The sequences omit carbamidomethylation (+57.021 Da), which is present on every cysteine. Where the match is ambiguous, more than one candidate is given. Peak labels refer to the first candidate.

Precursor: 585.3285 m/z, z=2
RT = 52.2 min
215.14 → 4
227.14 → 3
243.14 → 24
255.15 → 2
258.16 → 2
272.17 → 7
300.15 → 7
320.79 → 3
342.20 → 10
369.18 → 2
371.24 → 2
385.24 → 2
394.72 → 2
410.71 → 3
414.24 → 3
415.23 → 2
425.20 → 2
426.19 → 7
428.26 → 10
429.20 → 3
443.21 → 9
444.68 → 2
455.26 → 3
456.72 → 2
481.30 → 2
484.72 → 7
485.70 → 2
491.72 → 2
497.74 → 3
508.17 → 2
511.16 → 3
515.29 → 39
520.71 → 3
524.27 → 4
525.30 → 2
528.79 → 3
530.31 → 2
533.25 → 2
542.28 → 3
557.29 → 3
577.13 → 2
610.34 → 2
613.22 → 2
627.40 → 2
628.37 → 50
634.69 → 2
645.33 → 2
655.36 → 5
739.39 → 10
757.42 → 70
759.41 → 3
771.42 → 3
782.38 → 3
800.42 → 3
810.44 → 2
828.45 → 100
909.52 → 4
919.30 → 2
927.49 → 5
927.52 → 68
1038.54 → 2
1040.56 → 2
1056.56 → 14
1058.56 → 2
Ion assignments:
272.17 y2
371.24 y3
428.26 y4
515.29 y5
628.37 y6
757.42 y7
828.45 y8
927.52 y9
1056.56 y10
528.79 y10²⁺
243.14 b2
342.20 b3
542.28 b5
655.36 b6
255.15 y2-NH3
810.44 y8-H2O
909.52 y9-H2O
455.26 y9-H2O²⁺
1038.54 y10-H2O
524.27 b5-H2O
215.14 a2
300.15 internal EVA
429.20 internal EVAE
Top candidate: LEVAELSGVPR
Probability correct: 99%
PTMs: none | Calculated mass: 1168.6452 Da | Error: -2.3 ppm | Matched intensity: 78%

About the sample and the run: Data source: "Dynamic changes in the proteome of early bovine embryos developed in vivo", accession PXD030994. Material from Bos taurus was analysed. The study follows proteome changes across preimplantation development of bovine embryos produced in vivo in superovulated, inseminated donor cows. Pools of embryos at successive stages (8-12 cell, morula, compact morula, blastocyst in these runs) were compared by label-free spectral counting, with pairwise comparisons between consecutive stages. Cleaved with trypsin. Mass spectrometer: timsTOF Pro.